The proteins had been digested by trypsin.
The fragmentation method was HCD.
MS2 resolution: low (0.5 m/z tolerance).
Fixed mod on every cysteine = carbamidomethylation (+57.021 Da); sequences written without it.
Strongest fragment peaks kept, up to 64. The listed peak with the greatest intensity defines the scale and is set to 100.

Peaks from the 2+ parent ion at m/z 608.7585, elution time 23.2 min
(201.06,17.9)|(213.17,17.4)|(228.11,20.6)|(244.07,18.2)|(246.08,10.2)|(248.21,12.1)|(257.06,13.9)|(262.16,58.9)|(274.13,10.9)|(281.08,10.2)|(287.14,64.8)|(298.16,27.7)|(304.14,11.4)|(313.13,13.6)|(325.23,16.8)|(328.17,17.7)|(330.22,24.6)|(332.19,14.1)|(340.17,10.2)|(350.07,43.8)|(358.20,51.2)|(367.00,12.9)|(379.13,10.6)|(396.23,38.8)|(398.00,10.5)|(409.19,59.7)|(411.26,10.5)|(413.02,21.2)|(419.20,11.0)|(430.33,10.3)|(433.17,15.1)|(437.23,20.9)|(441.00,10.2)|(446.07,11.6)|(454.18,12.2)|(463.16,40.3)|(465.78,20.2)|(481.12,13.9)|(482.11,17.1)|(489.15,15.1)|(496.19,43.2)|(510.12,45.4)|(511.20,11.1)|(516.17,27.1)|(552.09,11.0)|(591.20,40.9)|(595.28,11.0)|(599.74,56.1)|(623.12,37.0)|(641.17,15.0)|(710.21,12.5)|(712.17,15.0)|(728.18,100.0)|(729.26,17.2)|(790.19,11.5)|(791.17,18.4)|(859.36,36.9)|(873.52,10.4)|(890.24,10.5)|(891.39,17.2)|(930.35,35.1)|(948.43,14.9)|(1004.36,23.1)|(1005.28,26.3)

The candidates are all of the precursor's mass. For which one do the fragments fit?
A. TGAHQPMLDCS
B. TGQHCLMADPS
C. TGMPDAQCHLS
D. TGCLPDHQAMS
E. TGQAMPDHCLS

Selected: E, TGQAMPDHCLS. Matching the b and y ions to the spectrum gives 3 for A, 3 for B, 2 for C, 1 for D and 11 for E.

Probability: 98%
Identified fragments:
379.13,y3
516.17,y4
728.18,y6
859.36,y7
430.33,y7^2+
930.35,y8
465.78,y8^2+
287.14,b3
358.20,b4
489.15,b5
340.17,b4-H2O
330.22,a4
599.74,precursor-H2O^2+
729.26,y6 13C